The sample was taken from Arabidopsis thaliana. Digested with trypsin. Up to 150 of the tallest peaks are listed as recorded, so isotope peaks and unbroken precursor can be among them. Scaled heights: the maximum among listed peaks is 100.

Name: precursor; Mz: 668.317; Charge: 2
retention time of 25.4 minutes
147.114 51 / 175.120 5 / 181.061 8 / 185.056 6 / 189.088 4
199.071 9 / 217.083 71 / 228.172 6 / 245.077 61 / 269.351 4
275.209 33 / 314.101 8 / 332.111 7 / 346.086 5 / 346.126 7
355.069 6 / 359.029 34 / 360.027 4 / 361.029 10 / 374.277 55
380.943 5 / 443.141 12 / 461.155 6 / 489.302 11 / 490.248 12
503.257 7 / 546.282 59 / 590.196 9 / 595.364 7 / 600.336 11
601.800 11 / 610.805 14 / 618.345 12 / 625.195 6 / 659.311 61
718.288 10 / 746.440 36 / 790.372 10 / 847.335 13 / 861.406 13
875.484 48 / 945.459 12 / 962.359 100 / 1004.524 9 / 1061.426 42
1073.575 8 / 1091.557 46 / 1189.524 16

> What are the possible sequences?
DESEEKEDVKK - 99%

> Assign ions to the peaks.
y1: 147.114
a2: 217.083
internal-VK: 228.172
b2: 245.077
y2: 275.209
b3-H2O: 314.101
b3: 332.111
internal-ESE: 346.126
y3: 374.277
b4-H2O: 443.141
b4: 461.155
y4: 489.302
y9++: 546.282
b5: 590.196
y5-H2O: 600.336
y10-H2O++: 601.800
y10++: 610.805
y5: 618.345
prec-H2O++: 659.311
b6: 718.288
y6: 746.440
b7: 847.335
y7: 875.484
b8: 962.359
y8: 1004.524
b9: 1061.426
y9: 1091.557
b10: 1189.524